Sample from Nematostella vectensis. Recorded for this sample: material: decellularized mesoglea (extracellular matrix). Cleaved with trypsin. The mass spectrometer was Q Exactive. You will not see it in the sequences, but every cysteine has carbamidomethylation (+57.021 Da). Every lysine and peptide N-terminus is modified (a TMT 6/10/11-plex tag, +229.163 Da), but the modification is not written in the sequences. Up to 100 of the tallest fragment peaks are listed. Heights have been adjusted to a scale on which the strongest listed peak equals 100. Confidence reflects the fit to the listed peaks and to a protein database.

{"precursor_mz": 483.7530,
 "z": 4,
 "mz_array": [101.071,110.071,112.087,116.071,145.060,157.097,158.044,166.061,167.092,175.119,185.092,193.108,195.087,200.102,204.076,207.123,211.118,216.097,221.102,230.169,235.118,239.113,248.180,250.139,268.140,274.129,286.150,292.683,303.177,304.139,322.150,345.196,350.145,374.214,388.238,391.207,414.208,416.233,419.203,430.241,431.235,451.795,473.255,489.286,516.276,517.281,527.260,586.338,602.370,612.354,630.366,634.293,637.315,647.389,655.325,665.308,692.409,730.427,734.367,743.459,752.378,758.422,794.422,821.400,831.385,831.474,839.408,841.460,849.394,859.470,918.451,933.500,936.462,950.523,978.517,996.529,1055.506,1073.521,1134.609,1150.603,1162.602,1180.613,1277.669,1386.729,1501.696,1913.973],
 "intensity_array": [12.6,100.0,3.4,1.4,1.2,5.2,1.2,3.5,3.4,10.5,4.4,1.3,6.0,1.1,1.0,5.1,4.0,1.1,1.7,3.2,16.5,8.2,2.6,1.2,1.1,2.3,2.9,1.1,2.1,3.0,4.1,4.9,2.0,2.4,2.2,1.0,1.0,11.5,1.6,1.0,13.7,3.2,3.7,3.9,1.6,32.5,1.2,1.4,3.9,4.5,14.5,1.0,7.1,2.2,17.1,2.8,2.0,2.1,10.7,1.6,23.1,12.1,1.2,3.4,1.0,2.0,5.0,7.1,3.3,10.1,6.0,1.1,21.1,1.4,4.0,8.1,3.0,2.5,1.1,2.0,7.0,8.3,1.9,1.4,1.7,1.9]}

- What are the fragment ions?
  101.071 imm(Q); 110.071 imm(H); 112.087 imm(R-17); 145.060 internal SG; 157.097 internal PS-28; 175.119 y1; 185.092 internal PS; 200.102 internal AQ; 207.123 internal HP-28; 211.118 internal TH-28; 216.097 internal SGA; 221.102 internal TH-18; 230.169 tag ion; 235.118 internal HP; 239.113 internal TH; 286.150 y2-17; 303.177 y2; 304.139 internal HPS-18; 322.150 internal HPS; 345.196 b1; 374.214 y3; 388.238 a2; 414.208 y4-17; 416.233 b2; 419.203 internal HPSP; 431.235 y4; 489.286 a3; 517.281 b3; 602.370 a4; 612.354 b4-18; 630.366 b4; 637.315 y6-18; 655.325 y6; 730.427 a5; 734.367 y7-18; 752.378 y7; 758.422 b5; 821.400 y8-18; 831.474 a6; 839.408 y8; 841.460 b6-18; 859.470 b6; 918.451 y9-18; 936.462 y9; 978.517 b7-18; 996.529 b7; 1055.506 y10-18; 1073.521 y10; 1162.602 b9-18; 1180.613 b9; 1277.669 b10

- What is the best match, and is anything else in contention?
  DATLQTHPSPHSGAQR
How sure: 0.99

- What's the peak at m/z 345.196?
  What appears at m/z 345.196 is b1, namely the first residue (D), charge 1+.